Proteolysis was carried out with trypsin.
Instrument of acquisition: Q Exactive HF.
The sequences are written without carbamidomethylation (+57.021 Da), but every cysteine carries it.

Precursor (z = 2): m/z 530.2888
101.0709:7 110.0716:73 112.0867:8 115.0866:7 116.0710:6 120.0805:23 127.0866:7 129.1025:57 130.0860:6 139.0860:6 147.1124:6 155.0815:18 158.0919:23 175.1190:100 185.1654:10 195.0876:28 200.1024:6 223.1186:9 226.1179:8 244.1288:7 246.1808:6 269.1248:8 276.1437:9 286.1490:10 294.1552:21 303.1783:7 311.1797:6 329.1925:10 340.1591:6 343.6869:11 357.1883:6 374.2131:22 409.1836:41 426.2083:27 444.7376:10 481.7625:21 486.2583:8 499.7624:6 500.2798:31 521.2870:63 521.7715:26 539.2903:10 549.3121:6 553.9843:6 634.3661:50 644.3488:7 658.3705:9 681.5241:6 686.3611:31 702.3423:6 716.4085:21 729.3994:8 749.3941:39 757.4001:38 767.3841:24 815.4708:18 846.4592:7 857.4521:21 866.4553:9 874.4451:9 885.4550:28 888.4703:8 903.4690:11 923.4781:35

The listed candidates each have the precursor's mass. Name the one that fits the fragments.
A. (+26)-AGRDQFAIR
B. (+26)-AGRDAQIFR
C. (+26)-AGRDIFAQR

It is C, (+26)-AGRDIFAQR. In terms of matched b and y ions, the counts are 8 for A, 8 for B and 15 for C.

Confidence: strong
Fragment assignments:
ion	m/z
imm(Q)	101.07
imm(R-NH3)	112.09
imm(F)	120.08
a2	127.09
b2	155.08
y1-NH3	158.09
y1	175.12
internal AQ	200.10
y2-NH3	286.15
b3-NH3	294.16
y2	303.18
b3	311.18
b6²⁺	343.69
y3-NH3	357.19
y3	374.21
b4-NH3	409.18
b4	426.21
y7-NH3²⁺	444.74
y8²⁺	481.76
y4	521.29
parent-NH3²⁺	521.77
b5	539.29
y5	634.37
a6	658.37
b6	686.36
a7	729.40
y6	749.39
b7	757.40
b8	885.46
y7-NH3	888.47